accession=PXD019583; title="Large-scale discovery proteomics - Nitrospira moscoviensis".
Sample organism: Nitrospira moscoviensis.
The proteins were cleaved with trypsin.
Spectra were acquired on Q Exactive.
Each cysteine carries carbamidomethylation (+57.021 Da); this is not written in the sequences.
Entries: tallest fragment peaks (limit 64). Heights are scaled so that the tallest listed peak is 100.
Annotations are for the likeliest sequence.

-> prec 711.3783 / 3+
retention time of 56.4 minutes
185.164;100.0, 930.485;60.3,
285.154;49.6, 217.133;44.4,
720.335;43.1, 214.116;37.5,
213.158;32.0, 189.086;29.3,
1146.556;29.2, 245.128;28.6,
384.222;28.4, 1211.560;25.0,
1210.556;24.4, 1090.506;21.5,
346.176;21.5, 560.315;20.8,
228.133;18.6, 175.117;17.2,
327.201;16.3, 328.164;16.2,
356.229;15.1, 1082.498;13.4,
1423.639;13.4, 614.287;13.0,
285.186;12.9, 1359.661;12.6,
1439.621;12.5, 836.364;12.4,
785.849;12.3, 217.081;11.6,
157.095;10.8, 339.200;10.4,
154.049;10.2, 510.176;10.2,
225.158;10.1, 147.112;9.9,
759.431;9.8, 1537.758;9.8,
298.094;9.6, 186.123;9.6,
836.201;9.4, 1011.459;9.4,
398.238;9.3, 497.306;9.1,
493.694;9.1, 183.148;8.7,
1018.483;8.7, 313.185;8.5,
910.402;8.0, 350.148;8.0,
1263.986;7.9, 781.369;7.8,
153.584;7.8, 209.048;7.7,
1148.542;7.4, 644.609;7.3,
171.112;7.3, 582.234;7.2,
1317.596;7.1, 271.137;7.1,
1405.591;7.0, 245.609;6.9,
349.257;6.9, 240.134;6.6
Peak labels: 147.112 (y1+) | 185.164 (a2+) | 213.158 (b2+) | 214.116 (int VGG) | 228.133 (int GVA) | 271.137 (int NVG) | 285.154 (int GGVA) | 313.185 (int VGGV) | 327.201 (b4+) | 384.222 (int INVG) | 398.238 (int AVIN) | 497.306 (b6+) | 781.369 (y6+) | 1011.459 (y8+) | 1082.498 (y9+) | 1146.556 (y11-CH4SO+) | 1210.556 (y11+) | 1211.560 (y11+ isotope) | 1359.661 (y13-CH4SO+)
Best candidate: IVGGVAVINVGAATETEM(+15.99)KEK
Certainty: probable, 90%
PTMs: oxidation on M18; Chemical formula: C91H158N24O32S; Monoisotopic mass: 2131.1195 Da; Precursor mass error: -3.0 ppm; Intensity explained: 41%; Bond coverage: 8 of 20; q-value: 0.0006; From protein: Chaperonin GroEL (groEL, A0A0K2G9S5); Location: 371-391; Organism: Nitrospira moscoviensis; Observed mass: 2131.113 Da; Residues the ladder does not order: I1-V2, V5-A6, V7-V10, G11-A12, T14-E15, T16-E20